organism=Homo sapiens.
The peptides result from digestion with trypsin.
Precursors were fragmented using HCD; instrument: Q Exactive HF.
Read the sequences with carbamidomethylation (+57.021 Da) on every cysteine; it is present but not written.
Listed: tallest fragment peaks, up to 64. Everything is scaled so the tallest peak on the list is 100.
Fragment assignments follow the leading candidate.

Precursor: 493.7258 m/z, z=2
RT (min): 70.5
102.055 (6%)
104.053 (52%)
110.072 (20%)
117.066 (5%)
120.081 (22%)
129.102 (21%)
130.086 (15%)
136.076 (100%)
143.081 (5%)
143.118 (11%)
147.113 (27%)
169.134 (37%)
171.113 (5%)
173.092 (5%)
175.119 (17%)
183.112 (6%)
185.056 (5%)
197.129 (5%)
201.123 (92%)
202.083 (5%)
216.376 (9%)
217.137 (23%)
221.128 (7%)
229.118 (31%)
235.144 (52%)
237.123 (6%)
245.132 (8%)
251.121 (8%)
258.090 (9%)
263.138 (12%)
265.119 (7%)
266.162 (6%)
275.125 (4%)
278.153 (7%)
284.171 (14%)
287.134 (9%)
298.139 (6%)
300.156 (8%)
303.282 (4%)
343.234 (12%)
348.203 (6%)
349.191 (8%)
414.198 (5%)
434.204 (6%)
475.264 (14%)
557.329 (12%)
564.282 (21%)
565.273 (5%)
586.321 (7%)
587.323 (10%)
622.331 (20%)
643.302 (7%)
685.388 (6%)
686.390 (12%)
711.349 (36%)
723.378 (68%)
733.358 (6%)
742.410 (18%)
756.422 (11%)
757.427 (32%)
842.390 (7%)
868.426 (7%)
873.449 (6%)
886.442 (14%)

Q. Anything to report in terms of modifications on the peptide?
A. No, nothing to report.

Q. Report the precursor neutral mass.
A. 985.437 Da, from (m/z − 1.00728) × 2.

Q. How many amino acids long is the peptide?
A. It contains 9 residues.

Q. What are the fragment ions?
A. 104.05 immonium M, 711.35 y6+, 147.11 y1+, 120.08 immonium F, 564.28 y5+, 129.10 y1-H2O+, 130.09 y1-NH3+, 258.09 b3-H2O+, 287.13 int SQA, 349.19 y3+, 278.15 y2+, 842.39 y7+, 434.20 int FSQA, 117.07 a2+

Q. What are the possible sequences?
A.
1. GSMFSQAMK (0.99)
Probable co-eluting peptide: DLAVENPVK (2+), giving 229.12 b2+, 300.16 b3+, 343.23 y3+, 586.32 y5+, 685.39 y6+, 756.42 y7+